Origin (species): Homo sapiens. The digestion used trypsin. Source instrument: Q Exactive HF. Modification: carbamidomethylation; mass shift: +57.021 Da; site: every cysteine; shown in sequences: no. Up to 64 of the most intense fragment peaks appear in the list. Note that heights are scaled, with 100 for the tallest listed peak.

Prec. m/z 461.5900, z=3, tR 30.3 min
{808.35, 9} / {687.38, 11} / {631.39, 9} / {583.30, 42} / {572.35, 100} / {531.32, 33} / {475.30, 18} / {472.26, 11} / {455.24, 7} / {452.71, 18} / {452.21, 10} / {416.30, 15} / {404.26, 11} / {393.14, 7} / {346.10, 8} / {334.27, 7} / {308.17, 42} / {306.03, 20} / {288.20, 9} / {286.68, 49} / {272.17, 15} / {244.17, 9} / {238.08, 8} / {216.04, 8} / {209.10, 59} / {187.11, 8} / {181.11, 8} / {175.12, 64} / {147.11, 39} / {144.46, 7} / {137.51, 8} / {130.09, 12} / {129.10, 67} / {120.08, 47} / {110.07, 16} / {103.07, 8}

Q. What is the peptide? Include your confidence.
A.
1. AHVFQIDPATKR 0.99

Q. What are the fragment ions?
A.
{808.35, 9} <n/a> / {687.38, 11} <y6> / {631.39, 9} <n/a> / {583.30, 42} <b5> / {572.35, 100} <y5> / {531.32, 33} <n/a> / {475.30, 18} <y4> / {472.26, 11} <n/a> / {455.24, 7} <b4> / {452.71, 18} <n/a> / {452.21, 10} <n/a> / {416.30, 15} <n/a> / {404.26, 11} <y3> / {393.14, 7} <n/a> / {346.10, 8} <n/a> / {334.27, 7} <n/a> / {308.17, 42} <b3> / {306.03, 20} <n/a> / {288.20, 9} <n/a> / {286.68, 49} <y5^2> / {272.17, 15} <n/a> / {244.17, 9} <n/a> / {238.08, 8} <n/a> / {216.04, 8} <n/a> / {209.10, 59} <b2> / {187.11, 8} <n/a> / {181.11, 8} <a2> / {175.12, 64} <y1> / {147.11, 39} <n/a> / {144.46, 7} <n/a> / {137.51, 8} <n/a> / {130.09, 12} <n/a> / {129.10, 67} <n/a> / {120.08, 47} <imm F> / {110.07, 16} <imm H> / {103.07, 8} <n/a>

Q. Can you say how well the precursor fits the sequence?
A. Calc. m/z 461.5895, error +1.1 ppm.

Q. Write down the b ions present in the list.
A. b2, b3, b4 and b5.

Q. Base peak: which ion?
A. The signal at m/z 572.35 is annotated y5: the last 5 residues (PATKR), charge 1+.